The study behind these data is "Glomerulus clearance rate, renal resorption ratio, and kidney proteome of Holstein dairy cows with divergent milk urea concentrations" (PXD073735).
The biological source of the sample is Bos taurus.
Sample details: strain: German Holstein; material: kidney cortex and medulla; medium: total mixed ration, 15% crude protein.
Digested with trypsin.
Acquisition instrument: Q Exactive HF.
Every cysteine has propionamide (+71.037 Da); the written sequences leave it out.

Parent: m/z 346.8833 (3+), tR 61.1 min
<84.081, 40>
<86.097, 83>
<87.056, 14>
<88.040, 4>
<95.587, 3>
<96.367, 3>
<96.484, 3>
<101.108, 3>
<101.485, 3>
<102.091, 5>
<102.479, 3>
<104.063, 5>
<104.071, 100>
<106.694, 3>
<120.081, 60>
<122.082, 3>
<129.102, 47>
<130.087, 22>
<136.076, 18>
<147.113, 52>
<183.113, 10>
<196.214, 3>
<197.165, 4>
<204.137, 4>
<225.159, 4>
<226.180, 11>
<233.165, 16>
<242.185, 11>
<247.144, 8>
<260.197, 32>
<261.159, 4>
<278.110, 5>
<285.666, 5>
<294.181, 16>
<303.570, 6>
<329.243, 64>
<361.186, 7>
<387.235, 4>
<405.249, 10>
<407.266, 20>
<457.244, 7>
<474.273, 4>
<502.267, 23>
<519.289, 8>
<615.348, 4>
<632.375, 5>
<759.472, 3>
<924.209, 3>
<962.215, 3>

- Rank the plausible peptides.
  1. KLYNLFLK (confidence 99%)

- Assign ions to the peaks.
  - immonium K-NH3, 84.081
- immonium L/I, 86.097
- immonium N, 87.056
- a1, 101.108
- immonium F, 120.081
- y1-H2O, 129.102
- y1-NH3, 130.087
- immonium Y, 136.076
- y1, 147.113
- y3²⁺, 204.137
- b2-NH3, 225.159
- internal LF-CO, 233.165
- b2, 242.185
- y2, 260.197
- internal LF, 261.159
- b3-H2O, 387.235
- b3, 405.249
- y3, 407.266
- b4-NH3, 502.267
- b4, 519.289
- b5-NH3, 615.348
- b5, 632.375

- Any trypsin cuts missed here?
  The missed-cleavage count is 1, with no cut after K1.